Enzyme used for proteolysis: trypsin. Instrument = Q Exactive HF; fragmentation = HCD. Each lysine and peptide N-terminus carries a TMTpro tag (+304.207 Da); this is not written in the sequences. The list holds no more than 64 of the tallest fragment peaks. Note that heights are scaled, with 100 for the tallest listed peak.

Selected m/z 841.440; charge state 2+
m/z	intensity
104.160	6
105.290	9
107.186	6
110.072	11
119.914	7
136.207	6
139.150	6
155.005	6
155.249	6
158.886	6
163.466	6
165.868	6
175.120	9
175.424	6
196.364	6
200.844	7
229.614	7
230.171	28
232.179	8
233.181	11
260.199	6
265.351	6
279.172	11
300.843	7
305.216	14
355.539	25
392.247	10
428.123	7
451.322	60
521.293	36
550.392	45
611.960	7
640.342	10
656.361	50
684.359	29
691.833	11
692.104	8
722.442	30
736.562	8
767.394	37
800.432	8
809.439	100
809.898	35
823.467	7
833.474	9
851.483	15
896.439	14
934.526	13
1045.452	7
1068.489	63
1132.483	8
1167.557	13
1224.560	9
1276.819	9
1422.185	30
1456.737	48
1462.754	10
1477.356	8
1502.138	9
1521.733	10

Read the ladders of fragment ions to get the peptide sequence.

Taking the precursor at m/z 841.440 with its charge of 2+, we get a neutral mass of 1680.865 Da.

Starting from water plus a proton (19.018), the y series reads from the C-terminus:
y1 451.322: +432.304 = K(+304.21)
y2 550.392: +99.070 = V
y4 722.442: +172.050 = a gap, perhaps D + G
y5 851.483: +129.041 = E
The last y ion falls 830.39 short of MH+, which corresponds to a gap, left open

b ions, from the N-terminus, starting at a proton (1.007):
b1 392.247: +391.240 = S with the terminal +304.21
b2 521.293: +129.046 = E
b3 684.359: +163.066 = Y
b? 1132.483: +448.124 = a gap, left open
Remainder from the last b ion to MH+ minus water: 531.38 = a gap, perhaps K(+304.21) + V

Given the precursor mass, the b ion at 684.359 and the y ion at 851.483 break bonds that are 147.04 apart: M(+15.99)

Together the steps give SEYM(+15.99)E[gap 172.050]VK, with each open stretch written as its mass.

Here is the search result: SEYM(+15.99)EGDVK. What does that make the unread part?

The gap of 172.050 is GD, calculated 172.048.
The peptide's calculated mass is 1680.853 Da.

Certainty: firm
Matched peaks: {"305.216": "whole tag", "392.247": "b1", "451.322": "y1", "521.293": "b2", "550.392": "y2", "656.361": "a3", "684.359": "b3", "722.442": "y4", "767.394": "b4-CH4SO", "809.439": "precursor-CH4SO(2+)", "833.474": "y5-H2O", "851.483": "y5", "896.439": "b5-CH4SO", "934.526": "y6-CH4SO", "1068.489": "b7-CH4SO", "1132.483": "b7", "1167.557": "b8-CH4SO"}